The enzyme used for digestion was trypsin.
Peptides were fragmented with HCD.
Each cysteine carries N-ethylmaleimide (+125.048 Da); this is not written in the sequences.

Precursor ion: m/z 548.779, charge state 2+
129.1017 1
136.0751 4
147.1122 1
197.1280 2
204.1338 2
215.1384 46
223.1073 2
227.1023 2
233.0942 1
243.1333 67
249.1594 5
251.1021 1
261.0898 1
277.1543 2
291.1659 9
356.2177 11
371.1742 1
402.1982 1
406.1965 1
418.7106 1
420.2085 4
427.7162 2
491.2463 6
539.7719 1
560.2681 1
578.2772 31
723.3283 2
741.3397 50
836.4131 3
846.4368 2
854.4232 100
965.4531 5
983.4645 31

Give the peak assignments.
| m/z | ion |
|---|---|
| 129.1017 | y1-H2O |
| 136.0751 | imm Y |
| 147.1122 | y1 |
| 204.1338 | y2 |
| 215.1384 | a2 |
| 223.1073 | int(YS-CO) |
| 243.1333 | b2 |
| 249.1594 | int(LY-CO) |
| 251.1021 | int(YS) |
| 277.1543 | int(LY) |
| 291.1659 | y3 |
| 356.2177 | b3 |
| 371.1742 | y7²⁺ |
| 402.1982 | y4-H2O |
| 406.1965 | int(ELY) |
| 418.7106 | y8-H2O²⁺ |
| 420.2085 | y4 |
| 427.7162 | y8²⁺ |
| 491.2463 | y5 |
| 539.7719 | precursor-H2O²⁺ |
| 560.2681 | y6-H2O |
| 578.2772 | y6 |
| 723.3283 | y7-H2O |
| 741.3397 | y7 |
| 836.4131 | y8-H2O |
| 854.4232 | y8 |
| 965.4531 | y9-H2O |
| 983.4645 | y9 |

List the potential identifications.
IELYSAESGK - very strong

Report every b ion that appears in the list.
b2 and b3.

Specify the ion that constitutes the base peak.
m/z 854.4232 is identified as y8, representing the last 8 residues (LYSAESGK), charge 1+.

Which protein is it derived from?
FGENESH: predicted gene_6.95 protein (FGENESH: predicted gene_6.95, A0A0K3CFI4, Rhodotorula toruloides), residues 77 to 86.

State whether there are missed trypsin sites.
Count: 0.